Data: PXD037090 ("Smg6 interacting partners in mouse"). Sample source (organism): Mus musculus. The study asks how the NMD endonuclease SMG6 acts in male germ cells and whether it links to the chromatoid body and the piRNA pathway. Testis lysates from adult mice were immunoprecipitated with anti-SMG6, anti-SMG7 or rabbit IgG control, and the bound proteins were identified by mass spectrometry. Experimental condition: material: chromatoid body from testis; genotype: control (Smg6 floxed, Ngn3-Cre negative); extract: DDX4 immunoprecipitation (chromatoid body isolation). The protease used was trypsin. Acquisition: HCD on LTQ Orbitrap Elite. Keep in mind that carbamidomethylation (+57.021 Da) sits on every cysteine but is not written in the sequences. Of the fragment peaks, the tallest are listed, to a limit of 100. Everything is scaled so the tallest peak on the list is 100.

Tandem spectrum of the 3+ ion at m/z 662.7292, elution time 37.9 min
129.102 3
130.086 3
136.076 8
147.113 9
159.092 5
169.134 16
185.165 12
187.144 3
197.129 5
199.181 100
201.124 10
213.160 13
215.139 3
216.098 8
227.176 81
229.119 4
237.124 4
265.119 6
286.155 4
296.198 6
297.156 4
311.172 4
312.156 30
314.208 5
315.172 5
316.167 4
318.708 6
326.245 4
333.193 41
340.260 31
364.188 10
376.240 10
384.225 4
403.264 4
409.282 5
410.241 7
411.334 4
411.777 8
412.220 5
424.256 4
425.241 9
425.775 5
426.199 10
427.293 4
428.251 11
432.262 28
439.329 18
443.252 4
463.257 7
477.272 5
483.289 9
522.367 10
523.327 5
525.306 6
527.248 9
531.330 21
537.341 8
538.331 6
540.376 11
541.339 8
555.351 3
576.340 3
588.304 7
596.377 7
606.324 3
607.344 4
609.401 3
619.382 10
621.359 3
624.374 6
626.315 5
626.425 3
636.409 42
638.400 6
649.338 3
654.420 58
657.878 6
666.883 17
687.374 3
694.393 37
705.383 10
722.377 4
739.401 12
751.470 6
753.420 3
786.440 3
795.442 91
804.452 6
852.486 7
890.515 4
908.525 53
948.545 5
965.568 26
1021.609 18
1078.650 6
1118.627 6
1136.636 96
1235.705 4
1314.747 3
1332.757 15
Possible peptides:
- IIIVTNPVDILTYVVWK (prob. 0.99)
Modified residues: none | Monoisotopic mass: 1985.1601 Da | Mass error: +2.8 ppm | Matched intensity: 83% | Backbone bonds with an ion: 15 of 16 | Protein match: L-lactate dehydrogenase C chain (Ldhc, P00342) | Order not shown by the fragments: none
Peak annotations:
| m/z | ion |
|---|---|
| 129.10 | y1-H2O |
| 130.09 | y1-NH3 |
| 136.08 | Imm-Y |
| 147.11 | y1 |
| 159.09 | Imm-W |
| 169.13 | int PV-CO |
| 185.17 | int IV-CO |
| 187.14 | int LT-CO |
| 197.13 | int PV |
| 199.18 | a2 |
| 201.12 | int VT |
| 213.16 | int IV |
| 215.14 | int LT |
| 216.10 | int TN |
| 227.18 | b2 |
| 229.12 | int DI |
| 237.12 | int TY-CO |
| 265.12 | int TY |
| 286.16 | int VW |
| 296.20 | int IVT-H2O |
| 311.17 | int NPV |
| 312.16 | int PVD |
| 314.21 | int IVT |
| 316.17 | y2-NH3 |
| 326.25 | int IIV |
| 333.19 | y2 |
| 340.26 | b3 |
| 364.19 | int TYV |
| 411.33 | a4 |
| 412.22 | int VTNP |
| 425.24 | int PVDI |
| 426.20 | int NPVD |
| 427.29 | int IIVT |
| 428.25 | int IVTN |
| 432.26 | y3 |
| 439.33 | b4 |
| 443.25 | int DILT |
| 463.26 | int TYVV |
| 477.27 | int LTYV |
| 522.37 | b5-H2O |
| 531.33 | y4 |
| 540.38 | b5 |
| 626.43 | a6 |
| 636.41 | b6-H2O |
| 654.42 | b6 |
| 657.88 | y11-H2O(2+) |
| 666.88 | y11(2+) |
| 694.39 | y5 |
| 751.47 | b7 |
| 795.44 | y6 |
| 890.52 | y7-H2O |
| 908.53 | y7 |
| 948.55 | b9-NH3 |
| 965.57 | b9 |
| 1021.61 | y8 |
| 1078.65 | b10 |
| 1118.63 | y9-H2O |
| 1136.64 | y9 |
| 1235.71 | y10 |
| 1314.75 | y11-H2O |
| 1332.76 | y11 |